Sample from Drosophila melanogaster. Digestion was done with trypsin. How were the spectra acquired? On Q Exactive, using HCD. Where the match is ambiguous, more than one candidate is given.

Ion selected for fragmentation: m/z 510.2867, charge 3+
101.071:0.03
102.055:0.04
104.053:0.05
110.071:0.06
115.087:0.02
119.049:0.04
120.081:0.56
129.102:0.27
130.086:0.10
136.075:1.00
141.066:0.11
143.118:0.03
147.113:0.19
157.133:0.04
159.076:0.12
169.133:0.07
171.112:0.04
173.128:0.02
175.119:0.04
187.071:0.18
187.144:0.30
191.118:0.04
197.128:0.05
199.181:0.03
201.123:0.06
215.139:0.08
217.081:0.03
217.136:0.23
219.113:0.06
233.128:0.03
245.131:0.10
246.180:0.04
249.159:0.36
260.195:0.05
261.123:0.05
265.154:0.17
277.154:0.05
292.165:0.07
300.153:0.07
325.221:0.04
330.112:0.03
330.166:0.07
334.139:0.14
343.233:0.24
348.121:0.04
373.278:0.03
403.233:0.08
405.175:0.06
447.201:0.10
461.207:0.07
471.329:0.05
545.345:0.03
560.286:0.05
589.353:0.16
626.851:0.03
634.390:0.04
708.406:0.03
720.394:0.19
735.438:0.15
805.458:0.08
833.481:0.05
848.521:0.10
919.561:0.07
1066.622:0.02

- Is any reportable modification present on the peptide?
  No.

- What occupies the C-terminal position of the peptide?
  It is lysine (K).

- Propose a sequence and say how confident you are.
  YLGEFALTYKPVK, probability 99%

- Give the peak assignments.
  {"147.113": "y1", "246.180": "y2", "343.233": "y3", "471.329": "y4", "634.390": "y5", "735.438": "y6", "848.521": "y7", "919.561": "y8", "1066.622": "y9", "626.851": "y11²⁺", "277.154": "b2", "129.102": "y1-H2O", "130.086": "y1-NH3", "325.221": "y3-H2O", "249.159": "a2", "143.118": "int LG-CO", "159.076": "int GE-CO", "169.133": "int PV-CO", "171.112": "int LG", "187.071": "int GE", "187.144": "int LT-CO", "191.118": "int FA-CO", "197.128": "int PV", "215.139": "int LT", "219.113": "int FA", "292.165": "int YK", "300.153": "int LGE", "334.139": "int GEF", "405.175": "int GEFA", "102.055": "immonium E", "120.081": "immonium F", "136.075": "immonium Y"}